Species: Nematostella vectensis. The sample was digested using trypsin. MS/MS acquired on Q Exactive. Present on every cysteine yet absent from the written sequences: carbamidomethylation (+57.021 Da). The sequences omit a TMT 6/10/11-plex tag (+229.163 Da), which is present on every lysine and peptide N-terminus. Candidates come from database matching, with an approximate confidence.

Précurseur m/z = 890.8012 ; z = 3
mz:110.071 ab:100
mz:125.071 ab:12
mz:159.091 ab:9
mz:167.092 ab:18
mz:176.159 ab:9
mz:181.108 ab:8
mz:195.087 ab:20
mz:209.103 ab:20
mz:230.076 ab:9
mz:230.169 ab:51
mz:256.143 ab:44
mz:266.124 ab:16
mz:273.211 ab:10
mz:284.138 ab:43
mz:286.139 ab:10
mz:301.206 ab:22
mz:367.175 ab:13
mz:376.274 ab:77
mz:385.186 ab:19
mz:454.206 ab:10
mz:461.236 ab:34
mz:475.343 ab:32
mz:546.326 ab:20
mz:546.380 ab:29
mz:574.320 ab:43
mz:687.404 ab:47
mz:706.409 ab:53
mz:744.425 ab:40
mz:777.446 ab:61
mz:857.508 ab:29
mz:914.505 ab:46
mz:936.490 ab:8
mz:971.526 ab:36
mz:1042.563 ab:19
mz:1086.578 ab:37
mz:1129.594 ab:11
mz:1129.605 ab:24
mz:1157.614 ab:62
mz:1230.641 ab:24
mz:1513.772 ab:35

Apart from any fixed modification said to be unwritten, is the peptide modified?
No modification to report.

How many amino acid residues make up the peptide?
The peptide is 22 residues long.

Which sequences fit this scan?
1. ACIIGLDGGAPWTSAGHACAVK (confidence 0.99)

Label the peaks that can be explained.
110.071 is H immonium | 159.091 is W immonium | 167.092 is int(GH-CO) | 181.108 is int(HA-CO) | 195.087 is int(GH) | 209.103 is int(HA) | 230.076 is int(DGG) | 230.169 is tag ion | 256.143 is int(PW-CO) | 266.124 is int(AGH) | 273.211 is a1 | 284.138 is int(PW) | 286.139 is int(GLD) | 301.206 is b1 | 367.175 is int(PWT-H2O) | 376.274 is y1 | 385.186 is int(PWT) | 461.236 is b2 | 475.343 is y2 | 546.326 is a3 | 546.380 is y3 | 574.320 is b3 | 687.404 is b4 | 706.409 is y4 | 744.425 is b5 | 777.446 is y5 | 857.508 is b6 | 914.505 is y6 | 971.526 is y7 | 1042.563 is y8 | 1086.578 is b9 | 1129.594 is y9 | 1157.614 is b10 | 1230.641 is y10 | 1513.772 is y12